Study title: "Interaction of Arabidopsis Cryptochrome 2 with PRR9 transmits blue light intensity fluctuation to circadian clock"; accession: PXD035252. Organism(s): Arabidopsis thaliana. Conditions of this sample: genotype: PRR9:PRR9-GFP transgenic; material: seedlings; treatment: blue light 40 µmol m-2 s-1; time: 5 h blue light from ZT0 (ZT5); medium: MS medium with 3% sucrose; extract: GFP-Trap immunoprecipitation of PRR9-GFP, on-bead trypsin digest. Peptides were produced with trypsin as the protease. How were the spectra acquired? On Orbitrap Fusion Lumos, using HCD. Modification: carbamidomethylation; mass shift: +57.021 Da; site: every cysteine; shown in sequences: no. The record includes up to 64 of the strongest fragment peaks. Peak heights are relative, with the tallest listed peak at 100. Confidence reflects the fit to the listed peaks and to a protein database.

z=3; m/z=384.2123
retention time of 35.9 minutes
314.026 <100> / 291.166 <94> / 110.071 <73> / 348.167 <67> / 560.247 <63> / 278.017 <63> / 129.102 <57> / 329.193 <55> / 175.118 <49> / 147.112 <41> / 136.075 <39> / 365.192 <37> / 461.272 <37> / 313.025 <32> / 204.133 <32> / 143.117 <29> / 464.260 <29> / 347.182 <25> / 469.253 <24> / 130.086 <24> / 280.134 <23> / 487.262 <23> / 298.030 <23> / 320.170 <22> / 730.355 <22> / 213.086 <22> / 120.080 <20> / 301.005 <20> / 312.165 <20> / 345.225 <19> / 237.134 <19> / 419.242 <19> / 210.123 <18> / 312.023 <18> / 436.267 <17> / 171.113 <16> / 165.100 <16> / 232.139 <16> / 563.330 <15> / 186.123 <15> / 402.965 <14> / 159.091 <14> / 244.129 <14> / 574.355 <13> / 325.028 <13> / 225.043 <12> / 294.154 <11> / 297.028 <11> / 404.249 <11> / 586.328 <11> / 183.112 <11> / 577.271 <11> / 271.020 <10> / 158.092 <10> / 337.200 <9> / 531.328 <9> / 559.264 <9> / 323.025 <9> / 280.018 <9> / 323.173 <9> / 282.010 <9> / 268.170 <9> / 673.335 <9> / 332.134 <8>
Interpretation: QVHPDIGISGK
Reliability: very strong
Other candidates: n/a
Modified residues: none
Elemental formula: C50H83N15O16
Precursor mass error: +0.7 ppm
Intensity explained: 43%
Bond coverage: 7 of 10
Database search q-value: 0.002
Measured neutral mass: 1149.615 Da
Order not shown by the fragments: Q1-H3, P4-D5
Fragment matches:
m/z 110.071: immonium H
m/z 129.102: y1-H2O
m/z 130.086: y1-NH3
m/z 147.112: y1
m/z 186.123: y2-H2O
m/z 204.133: y2
m/z 210.123: b2-H2O
m/z 280.134: b5-H2O 2+
m/z 291.166: y3
m/z 337.200: a3
m/z 347.182: b3-H2O
m/z 348.167: b3-NH3
m/z 365.192: b3
m/z 404.249: y4
m/z 461.272: y5
m/z 559.264: b5-H2O
m/z 560.247: b5-NH3
m/z 574.355: y6
m/z 577.271: b5
m/z 673.335: b6-NH3
m/z 730.355: b7-NH3